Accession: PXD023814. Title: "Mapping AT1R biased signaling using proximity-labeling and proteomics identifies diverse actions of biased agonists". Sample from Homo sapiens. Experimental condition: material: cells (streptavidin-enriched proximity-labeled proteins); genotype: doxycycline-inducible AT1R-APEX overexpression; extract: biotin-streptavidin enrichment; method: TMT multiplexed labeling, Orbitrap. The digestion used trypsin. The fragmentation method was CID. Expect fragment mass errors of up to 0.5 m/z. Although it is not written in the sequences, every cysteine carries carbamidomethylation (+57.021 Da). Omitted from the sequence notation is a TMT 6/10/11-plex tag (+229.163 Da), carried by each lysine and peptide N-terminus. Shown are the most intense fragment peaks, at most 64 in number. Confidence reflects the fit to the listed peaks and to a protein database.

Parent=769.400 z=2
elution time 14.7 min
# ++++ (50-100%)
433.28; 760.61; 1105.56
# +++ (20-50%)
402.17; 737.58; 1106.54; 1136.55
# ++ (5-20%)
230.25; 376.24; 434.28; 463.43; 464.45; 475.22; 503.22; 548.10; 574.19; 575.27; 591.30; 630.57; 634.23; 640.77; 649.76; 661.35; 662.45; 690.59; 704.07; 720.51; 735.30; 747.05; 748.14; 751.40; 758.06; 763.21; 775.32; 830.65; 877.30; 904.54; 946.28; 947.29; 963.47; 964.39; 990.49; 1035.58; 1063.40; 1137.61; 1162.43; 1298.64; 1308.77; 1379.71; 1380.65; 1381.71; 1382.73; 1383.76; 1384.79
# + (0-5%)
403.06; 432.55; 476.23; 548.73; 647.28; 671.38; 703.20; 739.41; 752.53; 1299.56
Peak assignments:
376.24: y1 +K
433.28: y2 +G
661.35: y4 +LD
775.32: y5 +N
904.54: y6 +E
1035.58: y7 +M
1136.55: y8 +T
402.17: b2 +GD
503.22: b3 +T
634.23: b4 +M
763.21: b5 +E
877.30: b6 +N
990.49: b7 +L
1105.56: b8 +D
1162.43: b9 +G
475.22: a3
735.30: a5
760.61: precursor-H2O^2+
403.06: b2 isotope
434.28: y2 isotope
1106.54: b8 isotope
1137.61: y8 isotope
Call: GDTMENLDGK (0.99)
Modifications: only the fixed ones
Formula: C58[13C]8H110N14[15N]2O23S
Protein match: Neurabin-1 (PPP1R9A, Q9ULJ8)